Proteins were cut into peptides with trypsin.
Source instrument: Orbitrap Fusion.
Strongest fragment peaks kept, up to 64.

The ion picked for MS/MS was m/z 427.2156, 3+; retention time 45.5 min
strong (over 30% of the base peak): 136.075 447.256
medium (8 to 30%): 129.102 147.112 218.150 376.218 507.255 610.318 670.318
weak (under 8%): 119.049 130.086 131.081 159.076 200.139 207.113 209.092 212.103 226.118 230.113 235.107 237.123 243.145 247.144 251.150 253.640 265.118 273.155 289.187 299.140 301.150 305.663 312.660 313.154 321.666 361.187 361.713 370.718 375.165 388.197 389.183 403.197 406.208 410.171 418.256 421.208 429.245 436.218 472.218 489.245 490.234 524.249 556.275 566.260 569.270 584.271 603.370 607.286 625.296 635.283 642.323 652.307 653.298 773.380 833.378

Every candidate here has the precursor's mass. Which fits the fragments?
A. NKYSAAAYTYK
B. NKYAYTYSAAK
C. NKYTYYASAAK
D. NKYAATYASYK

It's C: NKYTYYASAAK. Series b and y, matched ions: 3 for A, 6 for B, 13 for C and 3 for D.

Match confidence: secure
Annotated peaks: y1-H2O 129.10; y1-NH3 130.09; internal-AS-CO 131.08; immonium Y 136.08; y1 147.11; internal-AS 159.08; y2-H2O 200.14; internal-YA-CO 207.11; internal-ASA-H2O 212.10; y2 218.15; b2-NH3 226.12; internal-ASA 230.11; internal-YA 235.11; internal-YT-CO 237.12; b2 243.15; internal-YT 265.12; y3 289.19; internal-ASAA 301.15; y6^2+ 305.66; y4 376.22; b3-H2O 388.20; b3-NH3 389.18; b3 406.21; precursor-H2O^3+ 421.21; y5-H2O 429.25; y5 447.26; b4-H2O 489.25; b4 507.26; internal-KYTY 556.28; y6 610.32; a5 642.32; b5-H2O 652.31; b5-NH3 653.30; b5 670.32; y7 773.38; b6 833.38